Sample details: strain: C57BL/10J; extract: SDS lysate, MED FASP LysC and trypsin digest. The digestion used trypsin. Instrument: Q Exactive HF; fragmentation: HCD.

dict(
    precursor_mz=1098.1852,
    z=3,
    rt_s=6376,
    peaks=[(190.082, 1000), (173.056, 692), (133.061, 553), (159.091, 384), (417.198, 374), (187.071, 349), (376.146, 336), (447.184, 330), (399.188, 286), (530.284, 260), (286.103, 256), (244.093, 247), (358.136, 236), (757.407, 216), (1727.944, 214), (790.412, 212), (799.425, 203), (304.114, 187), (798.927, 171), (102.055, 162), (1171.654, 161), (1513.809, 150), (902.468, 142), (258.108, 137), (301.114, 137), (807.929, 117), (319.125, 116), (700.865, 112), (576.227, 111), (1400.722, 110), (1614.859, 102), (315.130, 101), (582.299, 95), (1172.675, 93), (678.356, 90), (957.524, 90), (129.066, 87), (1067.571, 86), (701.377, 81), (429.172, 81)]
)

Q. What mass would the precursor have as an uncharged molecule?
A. It is 3291.534 Da, since (m/z − 1.00728) × 3 gives that value.

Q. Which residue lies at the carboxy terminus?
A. Asparagine, symbol N.

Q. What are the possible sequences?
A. DSTLIMQLLRDNLTLWTSDQQDEEAGEGN
Est. probability: 99%
Other possibilities: n/a

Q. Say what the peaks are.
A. 190.082 y2, 173.056 y2-NH3, 133.061 y1, 159.091 Imm-W, 417.198 b4, 187.071 internal GE, 376.146 y4, 447.184 y5, 399.188 b4-H2O, 530.284 b5, 286.103 b3-H2O, 244.093 internal DQ, 358.136 y4-H2O, 757.407 b13²⁺, 1727.944 b15, 799.425 b14-NH3²⁺, 304.114 b3, 798.927 b14-H2O²⁺, 102.055 Imm-E, 1171.654 b10, 1513.809 b13, 902.468 b8, 258.108 internal EAG, 301.114 y3-H2O, 807.929 b14²⁺, 319.125 y3, 700.865 b12²⁺, 576.227 y6, 1400.722 b12, 1614.859 b14, 315.130 internal AGEG, 129.066 internal AG, 429.172 y5-H2O

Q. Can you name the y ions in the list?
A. y1, y2, y3, y4, y5 and y6.